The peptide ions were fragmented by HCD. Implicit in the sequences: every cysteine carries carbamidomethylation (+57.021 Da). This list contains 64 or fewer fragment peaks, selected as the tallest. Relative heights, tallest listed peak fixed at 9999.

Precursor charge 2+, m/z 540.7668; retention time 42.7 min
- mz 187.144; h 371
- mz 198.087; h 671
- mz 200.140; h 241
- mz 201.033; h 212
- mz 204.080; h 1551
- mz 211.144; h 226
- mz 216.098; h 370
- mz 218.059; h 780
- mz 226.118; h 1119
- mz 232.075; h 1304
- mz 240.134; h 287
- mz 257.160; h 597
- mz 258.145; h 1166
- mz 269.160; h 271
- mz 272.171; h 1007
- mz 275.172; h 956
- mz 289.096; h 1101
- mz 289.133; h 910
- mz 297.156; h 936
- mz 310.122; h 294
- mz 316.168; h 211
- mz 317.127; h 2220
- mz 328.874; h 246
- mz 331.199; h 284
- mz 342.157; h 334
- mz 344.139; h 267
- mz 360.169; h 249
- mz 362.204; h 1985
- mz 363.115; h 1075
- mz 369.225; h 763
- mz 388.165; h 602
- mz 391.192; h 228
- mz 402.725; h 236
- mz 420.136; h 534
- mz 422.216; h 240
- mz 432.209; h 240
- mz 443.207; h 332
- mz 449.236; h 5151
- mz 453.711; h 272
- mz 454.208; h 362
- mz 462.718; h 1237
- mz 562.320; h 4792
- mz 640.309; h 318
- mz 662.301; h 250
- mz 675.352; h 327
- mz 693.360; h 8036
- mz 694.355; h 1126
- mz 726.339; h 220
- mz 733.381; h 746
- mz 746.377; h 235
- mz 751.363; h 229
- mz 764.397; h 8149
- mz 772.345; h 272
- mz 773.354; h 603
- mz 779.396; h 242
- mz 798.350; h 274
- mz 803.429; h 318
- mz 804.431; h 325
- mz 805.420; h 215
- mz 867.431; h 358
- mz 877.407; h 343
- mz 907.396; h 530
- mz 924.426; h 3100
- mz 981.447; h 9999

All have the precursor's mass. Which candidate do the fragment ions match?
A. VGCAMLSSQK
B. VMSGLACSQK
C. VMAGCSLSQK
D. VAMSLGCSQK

Pick A, VGCAMLSSQK. Number of matched b and y ions: 11 for A, 3 for B, 4 for C and 3 for D.

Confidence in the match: 0.99
What each peak is:
198.087  internal SQ-H2O
204.080  internal CA-CO
216.098  internal SQ
218.059  internal GC
232.075  internal CA
257.160  y2-H2O+
258.145  y2-NH3+
275.172  y2+
289.096  internal GCA
289.133  a3+
316.168  internal AML
317.127  b3+
360.169  a4+
362.204  y3+
363.115  internal CAM
388.165  b4+
420.136  internal GCAM
432.209  y4-NH3+
449.236  y4+
453.711  y8-H2O++
454.208  y8-NH3++
462.718  y8++
562.320  y5+
675.352  y6-H2O+
693.360  y6+
764.397  y7+
907.396  y8-NH3+
924.426  y8+
981.447  y9+